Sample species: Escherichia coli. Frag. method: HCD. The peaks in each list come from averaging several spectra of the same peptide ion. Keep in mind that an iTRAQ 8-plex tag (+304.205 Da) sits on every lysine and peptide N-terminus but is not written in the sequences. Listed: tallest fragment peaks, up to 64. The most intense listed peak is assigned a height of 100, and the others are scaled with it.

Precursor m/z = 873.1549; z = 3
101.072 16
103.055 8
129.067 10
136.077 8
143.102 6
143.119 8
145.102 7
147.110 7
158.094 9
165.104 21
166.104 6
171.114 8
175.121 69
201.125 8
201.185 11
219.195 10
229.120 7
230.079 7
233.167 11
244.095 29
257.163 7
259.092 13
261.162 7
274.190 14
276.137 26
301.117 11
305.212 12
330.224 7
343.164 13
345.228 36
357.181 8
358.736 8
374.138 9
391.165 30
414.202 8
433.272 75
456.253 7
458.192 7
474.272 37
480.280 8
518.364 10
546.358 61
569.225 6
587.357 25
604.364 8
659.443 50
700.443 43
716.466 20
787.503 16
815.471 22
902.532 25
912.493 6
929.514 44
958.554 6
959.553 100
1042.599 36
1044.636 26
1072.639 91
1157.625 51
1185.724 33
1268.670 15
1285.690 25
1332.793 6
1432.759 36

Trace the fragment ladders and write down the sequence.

In neutral form, the 3+ precursor at m/z 873.1549 has a mass of 2616.443 Da.

y series, read from the C-terminus, starting from water plus a proton (19.018):
y1 175.121: +156.103 = R
y2 274.190: +99.069 = V
y3 345.228: +71.038 = A
y4 474.272: +129.044 = E
y5 587.357: +113.085 = L/I
y6 700.443: +113.086 = L/I
y7 815.471: +115.028 = D
y8 929.514: +114.043 = N
y9 1042.599: +113.085 = L/I
y10 1157.625: +115.026 = D
y11 1285.690: +128.065 = Q
y12 1432.759: +147.069 = F
How far from the last y ion to MH+? 1184.69 = an unresolved gap

Stepping through the b ions from the N-terminus, beginning from a proton (1.007):
b1 433.272: +432.265 = Q with the terminal +304.21
b2 546.358: +113.086 = L/I
b3 659.443: +113.085 = L/I
b4 716.466: +57.023 = G
b5 787.503: +71.037 = A
b6 902.532: +115.029 = D
b7 959.553: +57.021 = G
b8 1072.639: +113.086 = L/I
b9 1185.724: +113.085 = L/I
b10 1332.793: +147.069 = F

Calculated mass 2616.443 Da; matched peptide QIIGADGLIFQDLNDLIEAVR. The steps do not tell L from I, so the letters chosen there are not shown by the ladders.

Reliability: confident, 99%
Peak identities: 101.07: imm(Q), 129.07: GA internal, 143.12: IG-CO internal, 158.09: y1-NH3, 171.11: IG internal, 175.12: y1, 201.13: DL-CO internal, 229.12: DL internal, 230.08: ND internal, 233.17: IF-CO internal, 244.10: QD internal, 257.16: y2-NH3, 261.16: IF internal, 274.19: y2, 276.14: FQ internal, 301.12: GADG internal, 305.21: whole tag, 343.16: DLN internal, 345.23: y3, 357.18: QDL internal, 391.17: FQD internal, 433.27: b1, 456.25: y4-H2O, 458.19: DLND internal, 474.27: y4, 518.36: a2, 546.36: b2, 587.36: y5, 659.44: b3, 700.44: y6, 716.47: b4, 787.50: b5, 815.47: y7, 902.53: b6, 912.49: y8-NH3, 929.51: y8, 959.55: b7, 1042.60: y9, 1044.64: a8, 1072.64: b8, 1157.63: y10, 1185.72: b9, 1268.67: y11-NH3, 1285.69: y11, 1332.79: b10, 1432.76: y12